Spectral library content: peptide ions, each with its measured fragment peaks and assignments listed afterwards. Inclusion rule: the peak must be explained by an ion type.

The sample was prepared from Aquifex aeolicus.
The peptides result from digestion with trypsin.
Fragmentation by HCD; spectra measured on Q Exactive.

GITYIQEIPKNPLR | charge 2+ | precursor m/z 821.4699
(175.118, 16) y1; (254.150, 16) b3-H2O; (272.159, 23) b3
(417.212, 32) b4-H2O; (724.447, 100) y6; (736.410, 17) y12^2
(805.408, 17) b7; (837.530, 23) y7; (966.572, 28) y8
(1094.635, 89) y9; (1207.728, 34) y10
Confidence: secure

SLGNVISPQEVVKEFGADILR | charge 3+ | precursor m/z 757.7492
(173.129, 82) a2; (175.119, 26) y1; (201.123, 41) b2
(271.140, 22) int GNV; (294.182, 22) y5^2; (355.161, 26) b4-NH3
(372.187, 22) b4; (426.235, 17) int ISPQ; (454.229, 30) b5-NH3
(471.256, 30) b5; (516.316, 27) y4; (791.439, 20) y7
(800.939, 89) y14^2; (844.454, 100) y15^2; (900.997, 95) y16^2
(920.482, 20) y8; (950.530, 21) y17^2; (1036.062, 35) y19^2
(1048.578, 27) y9; (1147.646, 29) y10; (1600.869, 17) y14
Confidence: secure

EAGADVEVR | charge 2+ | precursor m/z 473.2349
(158.092, 14) y1-NH3; (173.092, 19) a2; (175.119, 100) y1
(183.077, 19) b2-H2O; (244.093, 10) int GAD; (274.188, 28) y2
(311.134, 8) b4-H2O; (403.231, 17) y3; (502.302, 28) y4
(617.327, 56) y5; (688.367, 13) y6; (745.388, 41) y7
Confidence: secure

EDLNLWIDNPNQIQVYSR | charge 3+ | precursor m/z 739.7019
(159.091, 22) Imm-W; (175.119, 22) y1; (212.103, 28) int NP
(228.134, 22) int LN; (245.077, 19) b2; (262.151, 14) y2
(425.214, 34) y3; (454.195, 19) b4-H2O; (472.204, 25) b4
(524.283, 33) y4; (544.287, 17) y9-NH3^2; (552.792, 35) y9^2
(557.295, 11) a5; (567.278, 44) b5-H2O; (585.291, 23) b5
(635.320, 12) y5-NH3; (652.340, 100) y5; (765.423, 59) y6
(771.366, 17) b6; (893.486, 42) y7; (1007.535, 20) y8
(1087.548, 12) y9-NH3; (1104.572, 38) y9; (1333.655, 14) y11
Confidence: secure